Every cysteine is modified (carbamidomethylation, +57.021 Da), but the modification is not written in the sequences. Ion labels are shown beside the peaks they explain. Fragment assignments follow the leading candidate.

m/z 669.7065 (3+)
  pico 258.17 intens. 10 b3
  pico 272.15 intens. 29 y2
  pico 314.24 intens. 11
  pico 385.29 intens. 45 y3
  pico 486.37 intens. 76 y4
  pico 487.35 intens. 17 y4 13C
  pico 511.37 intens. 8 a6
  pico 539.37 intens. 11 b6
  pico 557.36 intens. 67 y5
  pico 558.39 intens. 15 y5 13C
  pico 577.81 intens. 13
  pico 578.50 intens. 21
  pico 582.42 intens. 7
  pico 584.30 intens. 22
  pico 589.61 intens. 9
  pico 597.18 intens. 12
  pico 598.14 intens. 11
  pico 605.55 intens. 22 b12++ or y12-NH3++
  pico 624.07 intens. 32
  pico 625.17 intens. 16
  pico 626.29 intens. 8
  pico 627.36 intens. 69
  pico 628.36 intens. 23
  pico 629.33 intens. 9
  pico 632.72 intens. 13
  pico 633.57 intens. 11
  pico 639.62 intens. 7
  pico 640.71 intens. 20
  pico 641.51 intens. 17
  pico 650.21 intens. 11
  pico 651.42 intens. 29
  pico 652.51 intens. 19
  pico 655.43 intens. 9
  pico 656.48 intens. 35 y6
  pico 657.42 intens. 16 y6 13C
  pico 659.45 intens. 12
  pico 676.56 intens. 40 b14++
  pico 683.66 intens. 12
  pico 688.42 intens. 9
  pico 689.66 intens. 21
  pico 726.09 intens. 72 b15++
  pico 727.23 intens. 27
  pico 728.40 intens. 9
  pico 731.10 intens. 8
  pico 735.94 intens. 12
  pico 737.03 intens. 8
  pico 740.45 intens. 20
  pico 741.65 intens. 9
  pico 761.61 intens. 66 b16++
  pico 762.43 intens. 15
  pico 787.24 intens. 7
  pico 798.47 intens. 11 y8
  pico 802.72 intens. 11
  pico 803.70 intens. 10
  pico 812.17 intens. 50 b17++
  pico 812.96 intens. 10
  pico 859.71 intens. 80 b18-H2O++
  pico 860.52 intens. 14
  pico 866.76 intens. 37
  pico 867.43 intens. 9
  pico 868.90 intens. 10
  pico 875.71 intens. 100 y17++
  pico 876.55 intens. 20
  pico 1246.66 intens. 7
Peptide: SGIPLAELDELAAAVATLPR
Assignment confidence: 0.90
Molecular formula: C89H151N23O29 | Calculated monoisotopic mass: 2006.1048 Da | Share of listed intensity explained: 52% | Observed mass: 2006.098 Da

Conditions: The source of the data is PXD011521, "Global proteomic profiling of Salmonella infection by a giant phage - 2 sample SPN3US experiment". Peptides were produced with trypsin as the protease. Instrument: LTQ Orbitrap Velos. Expect fragment mass errors of up to 0.5 m/z.